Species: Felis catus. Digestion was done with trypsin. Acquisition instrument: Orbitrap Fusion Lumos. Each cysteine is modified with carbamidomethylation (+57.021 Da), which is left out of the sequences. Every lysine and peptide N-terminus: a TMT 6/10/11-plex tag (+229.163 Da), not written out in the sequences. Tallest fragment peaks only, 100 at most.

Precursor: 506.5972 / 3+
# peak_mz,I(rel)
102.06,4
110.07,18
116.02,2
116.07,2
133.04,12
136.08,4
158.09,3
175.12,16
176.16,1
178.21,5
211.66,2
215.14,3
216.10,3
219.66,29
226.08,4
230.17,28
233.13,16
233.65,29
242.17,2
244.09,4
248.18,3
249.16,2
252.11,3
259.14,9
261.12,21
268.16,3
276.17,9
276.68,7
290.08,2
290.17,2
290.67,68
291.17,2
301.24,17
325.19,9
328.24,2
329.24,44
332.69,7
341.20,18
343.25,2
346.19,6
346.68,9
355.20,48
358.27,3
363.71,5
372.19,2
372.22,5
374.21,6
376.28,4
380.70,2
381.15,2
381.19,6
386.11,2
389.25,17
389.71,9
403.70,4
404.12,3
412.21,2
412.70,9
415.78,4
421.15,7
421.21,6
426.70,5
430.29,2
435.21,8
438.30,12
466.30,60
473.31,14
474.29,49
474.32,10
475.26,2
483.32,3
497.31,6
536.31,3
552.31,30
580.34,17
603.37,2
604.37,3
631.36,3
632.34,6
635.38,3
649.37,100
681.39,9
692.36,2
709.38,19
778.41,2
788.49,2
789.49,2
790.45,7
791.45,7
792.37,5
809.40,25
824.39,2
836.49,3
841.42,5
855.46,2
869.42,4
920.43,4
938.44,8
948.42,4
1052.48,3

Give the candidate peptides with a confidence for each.
VHNECPYITR
Est. probability: 0.99

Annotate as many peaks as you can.
102.06: imm. E; 110.07: imm. H; 133.04: imm. C(cam); 136.08: imm. Y; 158.09: y1-NH3; 175.12: y1; 215.14: int. IT; 216.10: int. NE-CO; 226.08: int. NE-H2O; 230.17: cleaved tag; 233.13: int. PY-CO; 233.65: b2²⁺; 244.09: int. NE; 252.11: int. HN; 259.14: y2-NH3; 261.12: int. PY; 276.17: y2; 290.08: int. EC; 290.67: b3²⁺; 301.24: a1; 325.19: y5²⁺; 329.24: b1; 346.19: b4-H2O²⁺; 346.68: b4-NH3²⁺; 355.20: b4²⁺; 372.22: y3-NH3; 374.21: int. PYI; 381.15: int. HNE; 386.11: int. NEC-H2O; 389.25: y3; 404.12: int. NEC; 421.15: int. CPY; 426.70: b5-NH3²⁺; 435.21: b5²⁺; 438.30: a2; 466.30: b2; 475.26: int. PYIT; 552.31: y4; 580.34: b3; 631.36: y5-H2O; 632.34: y5-NH3; 649.37: y5; 681.39: a4; 692.36: b4-NH3; 709.38: b4; 792.37: y6-NH3; 809.40: y6; 841.42: a5; 869.42: b5; 920.43: y7-H2O; 938.44: y7; 1052.48: y8

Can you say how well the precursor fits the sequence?
Against the calculated m/z of 506.5959, the error is +2.5 ppm.

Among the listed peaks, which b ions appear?
b1, b2, b3, b4 and b5.

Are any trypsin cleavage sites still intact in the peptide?
Zero.